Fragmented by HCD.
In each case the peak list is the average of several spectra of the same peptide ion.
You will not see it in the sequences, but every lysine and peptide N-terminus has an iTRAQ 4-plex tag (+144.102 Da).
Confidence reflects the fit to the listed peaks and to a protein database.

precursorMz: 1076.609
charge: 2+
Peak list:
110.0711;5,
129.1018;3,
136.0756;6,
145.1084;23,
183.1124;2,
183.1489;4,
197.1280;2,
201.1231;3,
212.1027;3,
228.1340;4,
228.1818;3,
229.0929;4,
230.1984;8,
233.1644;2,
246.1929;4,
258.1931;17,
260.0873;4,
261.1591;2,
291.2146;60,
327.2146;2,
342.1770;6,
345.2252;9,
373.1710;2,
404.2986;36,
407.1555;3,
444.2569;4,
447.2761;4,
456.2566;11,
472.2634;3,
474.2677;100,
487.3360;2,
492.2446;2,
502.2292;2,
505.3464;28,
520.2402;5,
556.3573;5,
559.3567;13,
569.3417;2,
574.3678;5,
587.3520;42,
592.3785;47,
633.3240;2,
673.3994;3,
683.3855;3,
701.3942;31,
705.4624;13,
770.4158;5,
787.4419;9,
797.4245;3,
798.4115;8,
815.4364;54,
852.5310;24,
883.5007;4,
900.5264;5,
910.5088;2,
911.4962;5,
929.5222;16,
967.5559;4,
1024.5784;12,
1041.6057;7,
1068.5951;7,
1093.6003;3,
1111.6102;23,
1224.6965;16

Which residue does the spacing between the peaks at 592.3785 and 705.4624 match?
Delta = 113.0839; match: leucine or isoleucine (L/I) (residue mass 113.0841).

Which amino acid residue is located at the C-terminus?
Residue: lysine (K).

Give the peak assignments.
y1+ 291.21
y2+ 404.30
y3+ 505.35
y4+ 592.38
y5+ 705.46
y6+ 852.53
y7+ 967.56
y8+ 1024.58
y9+ 1111.61
y10+ 1224.70
b1+ 258.19
b2+ 345.23
b3+ 474.27
b4+ 587.35
b5+ 701.39
b6+ 815.44
b8+ 1041.61
y3-H2O+ 487.34
y4-H2O+ 574.37
y9-H2O+ 1093.60
b2-H2O+ 327.21
b3-H2O+ 456.26
b4-H2O+ 569.34
b5-H2O+ 683.39
b6-H2O+ 797.42
b6-NH3+ 798.41
b7-H2O+ 910.51
b7-NH3+ 911.50
a1+ 230.20
a4+ 559.36
a5+ 673.40
a6+ 787.44
int IS-H2O 183.11
int IS 201.12
int IN 228.13
int NN 229.09
int FL-CO 233.16
int SGD 260.09
int FL 261.16
int INN 342.18
int ISGD 373.17
int SGDF 407.16
whole tag 145.11

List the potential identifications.
LSEINNIISGDFLSTLK
Probability correct: 99%

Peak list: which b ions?
b1, b2, b3, b4, b5, b6 and b8.

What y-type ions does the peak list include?
y1, y2, y3, y4, y5, y6, y7, y8, y9 and y10.

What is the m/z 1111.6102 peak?
The ion y9+ gives the peak at m/z 1111.6102; it corresponds to the last 9 residues (SGDFLSTLK), charge 1+.